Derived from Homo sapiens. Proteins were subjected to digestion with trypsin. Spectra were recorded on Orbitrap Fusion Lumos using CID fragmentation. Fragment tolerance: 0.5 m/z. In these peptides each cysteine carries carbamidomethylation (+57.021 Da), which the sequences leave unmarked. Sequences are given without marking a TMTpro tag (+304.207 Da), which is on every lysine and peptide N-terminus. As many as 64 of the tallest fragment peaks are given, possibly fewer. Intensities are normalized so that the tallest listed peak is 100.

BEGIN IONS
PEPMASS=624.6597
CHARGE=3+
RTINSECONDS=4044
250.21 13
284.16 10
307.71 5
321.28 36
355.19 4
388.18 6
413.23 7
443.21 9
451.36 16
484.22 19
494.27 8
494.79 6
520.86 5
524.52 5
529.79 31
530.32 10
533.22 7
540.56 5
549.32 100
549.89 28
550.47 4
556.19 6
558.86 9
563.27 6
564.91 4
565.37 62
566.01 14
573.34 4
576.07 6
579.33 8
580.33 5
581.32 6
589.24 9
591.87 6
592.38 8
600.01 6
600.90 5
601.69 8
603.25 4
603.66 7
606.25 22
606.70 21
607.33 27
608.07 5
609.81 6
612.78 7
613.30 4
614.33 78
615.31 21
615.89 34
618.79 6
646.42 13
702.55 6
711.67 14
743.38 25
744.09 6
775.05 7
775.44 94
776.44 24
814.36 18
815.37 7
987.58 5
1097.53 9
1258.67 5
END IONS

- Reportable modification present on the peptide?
  Modifications to report: none.

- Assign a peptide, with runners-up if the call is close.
  1. DILEPDAAEPDVQR: secure, 99%

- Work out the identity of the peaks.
  - y5, 614.33
- y5(2+), 307.71
- y6 +E, 743.38
- y7 +A, 814.36
- y8(2+) +A, 443.21
- y10 +PD, 1097.53
- y10(2+), 549.32
- b2 +DI, 533.22
- b3 +L, 646.42
- b4 +E, 775.44
- b6 +PD, 987.58
- b6(2+), 494.27
- b7(2+) +A, 529.79
- b8(2+) +A, 565.37
- b9 +E, 1258.67
- b7-H2O(2+), 520.86
- y5 M+1, 615.31
- b4 M+1, 776.44
- y7 M+1, 815.37

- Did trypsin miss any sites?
  No, none.